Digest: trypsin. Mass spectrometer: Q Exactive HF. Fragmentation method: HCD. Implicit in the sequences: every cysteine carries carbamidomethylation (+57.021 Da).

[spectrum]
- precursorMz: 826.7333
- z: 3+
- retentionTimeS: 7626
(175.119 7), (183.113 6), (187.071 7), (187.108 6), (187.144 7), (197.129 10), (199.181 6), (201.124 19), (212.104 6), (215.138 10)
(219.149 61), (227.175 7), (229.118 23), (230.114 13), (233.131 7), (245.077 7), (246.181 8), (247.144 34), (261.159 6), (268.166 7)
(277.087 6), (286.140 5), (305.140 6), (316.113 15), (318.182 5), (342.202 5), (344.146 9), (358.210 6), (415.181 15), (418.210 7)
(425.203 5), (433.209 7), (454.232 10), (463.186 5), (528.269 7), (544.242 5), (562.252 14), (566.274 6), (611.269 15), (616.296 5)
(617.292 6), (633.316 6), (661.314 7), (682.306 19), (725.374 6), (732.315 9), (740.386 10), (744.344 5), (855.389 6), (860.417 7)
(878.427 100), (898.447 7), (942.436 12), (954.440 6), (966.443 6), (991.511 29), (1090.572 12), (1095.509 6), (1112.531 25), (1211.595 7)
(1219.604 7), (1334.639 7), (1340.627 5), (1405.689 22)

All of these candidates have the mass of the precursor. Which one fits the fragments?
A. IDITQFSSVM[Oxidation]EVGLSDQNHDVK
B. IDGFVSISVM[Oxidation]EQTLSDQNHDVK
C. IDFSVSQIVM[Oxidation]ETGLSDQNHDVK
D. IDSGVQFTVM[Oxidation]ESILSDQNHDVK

IDITQFSSVM[Oxidation]EVGLSDQNHDVK, candidate A. The counts of b and y ions that match are 12 for A, 7 for B, 6 for C and 5 for D.

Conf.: 0.99
Ions assigned: {"b9": 991.511, "y10": 1112.531, "b2": 229.118, "b13-H2O": 1405.689, "a2": 201.124, "y8": 942.436, "y2": 246.181, "y11": 1211.595, "y9++": 528.269, "y7": 855.389, "y17++": 954.440, "y10-NH3": 1095.509, "int(EVG)": 286.140, "b3": 342.202, "y12": 1340.627, "int(SVM[Oxidation]E)": 463.186, "y13++": 744.344}
Looks chimeric with: FVADEVIPVAGEYDK (2+, m/z 826.42): b2 247.144, b3 318.182, y3 425.203, b4 433.209, b5 562.252, y5 611.269, b6 661.314, y6 682.306, y8 878.427, y10 1090.572, y12 1334.639